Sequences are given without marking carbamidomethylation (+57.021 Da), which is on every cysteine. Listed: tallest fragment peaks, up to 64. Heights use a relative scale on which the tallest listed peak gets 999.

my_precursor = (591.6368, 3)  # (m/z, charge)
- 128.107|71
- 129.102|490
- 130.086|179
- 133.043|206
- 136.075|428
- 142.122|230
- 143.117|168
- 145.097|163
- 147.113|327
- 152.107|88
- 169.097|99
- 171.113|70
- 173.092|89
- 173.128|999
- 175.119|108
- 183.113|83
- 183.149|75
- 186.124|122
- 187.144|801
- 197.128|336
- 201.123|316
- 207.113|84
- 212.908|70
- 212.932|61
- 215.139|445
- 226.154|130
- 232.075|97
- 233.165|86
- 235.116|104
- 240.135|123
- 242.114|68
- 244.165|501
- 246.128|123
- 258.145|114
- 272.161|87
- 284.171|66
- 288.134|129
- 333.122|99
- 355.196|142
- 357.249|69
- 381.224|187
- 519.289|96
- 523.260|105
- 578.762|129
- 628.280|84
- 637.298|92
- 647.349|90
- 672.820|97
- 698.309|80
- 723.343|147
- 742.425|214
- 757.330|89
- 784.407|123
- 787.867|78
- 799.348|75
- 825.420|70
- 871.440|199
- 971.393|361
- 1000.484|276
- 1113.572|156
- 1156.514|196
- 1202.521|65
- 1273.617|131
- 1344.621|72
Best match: ITITACIESHQFQPK
Estimated confidence: 0.99
Mods: only the fixed ones
Chemical formula: C78H125N21O24S
Backbone bonds with an ion: 12 of 14
From protein: F-actin-capping protein subunit alpha (DPMN_121042, A0A9D4GM09)
Location: 149-163
Species: Dreissena polymorpha
Neutral mass: 1771.889 Da
Order not fixed by the main ion series: I1-T2, F12-Q13
Fragment annotation: 129.102 -> y1-H2O | 130.086 -> y1-NH3 | 133.043 -> imm C(cam) | 147.113 -> y1 | 187.144 -> a2 | 197.128 -> b2-H2O | 215.139 -> b2 | 226.154 -> y2-H2O | 244.165 -> y2 | 333.122 -> int. TAC | 355.196 -> y3-NH3 | 519.289 -> y4 | 637.298 -> y10²⁺ | 647.349 -> y5 | 672.820 -> y11²⁺ | 723.343 -> y12²⁺ | 784.407 -> y6 | 871.440 -> y7 | 1000.484 -> y8 | 1113.572 -> y9 | 1344.621 -> y11

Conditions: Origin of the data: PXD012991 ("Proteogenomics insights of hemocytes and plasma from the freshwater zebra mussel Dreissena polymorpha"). Material from Dreissena polymorpha was analysed. Proteins were proteolysed with trypsin. Spectra from Q Exactive.